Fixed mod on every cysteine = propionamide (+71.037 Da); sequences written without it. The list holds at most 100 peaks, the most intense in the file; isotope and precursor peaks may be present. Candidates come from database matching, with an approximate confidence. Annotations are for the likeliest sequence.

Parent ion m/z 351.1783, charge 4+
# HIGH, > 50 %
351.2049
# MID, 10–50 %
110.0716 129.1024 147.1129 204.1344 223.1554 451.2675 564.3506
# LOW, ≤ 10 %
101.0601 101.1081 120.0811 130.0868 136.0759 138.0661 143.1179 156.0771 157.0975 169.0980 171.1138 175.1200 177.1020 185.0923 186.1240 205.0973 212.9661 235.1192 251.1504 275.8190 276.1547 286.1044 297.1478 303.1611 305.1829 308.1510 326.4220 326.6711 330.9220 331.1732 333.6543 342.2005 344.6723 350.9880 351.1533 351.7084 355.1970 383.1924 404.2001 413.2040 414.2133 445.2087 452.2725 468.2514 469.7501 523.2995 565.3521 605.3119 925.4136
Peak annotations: 147.1129 is y1, 204.1344 is y2, 305.1829 is y3, 468.2514 is y4, 605.3119 is y5, 303.1611 is y5^2, 445.2087 is y7^2, 186.1240 is b2, 129.1024 is y1-H2O, 130.0868 is y1-NH3, 413.2040 is y7-CH4SO^2, 169.0980 is b2-NH3, 383.1924 is b4-NH3, 101.1081 is a1, 223.1554 is int. LH-CO, 251.1504 is int. LH, 110.0716 is imm H, 136.0759 is imm Y
Candidate sequences:
* KGDVLHM[Oxidation]HYTGK | 99%
Mods: oxidation on M7; Formula: C61H96N18O18S; Theoretical neutral mass: 1400.6871 Da; Intensity explained: 38%; Bond coverage: 7 of 11; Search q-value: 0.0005; From protein: Peptidyl-prolyl cis-trans isomerase FKBP2 (FKBP2, Q32PA9); Residues: 46-57; Observed mass: 1400.684 Da; Order not fixed by the main ion series: K1-G2, D3-L5, H6-M7

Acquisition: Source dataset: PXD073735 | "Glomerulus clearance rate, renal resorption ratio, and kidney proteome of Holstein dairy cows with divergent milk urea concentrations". The specimen is from Bos taurus. Experimental condition: strain: German Holstein; material: kidney cortex and medulla; medium: total mixed ration, 15% crude protein. Digestion was done with trypsin. Instrument for these spectra: Q Exactive HF.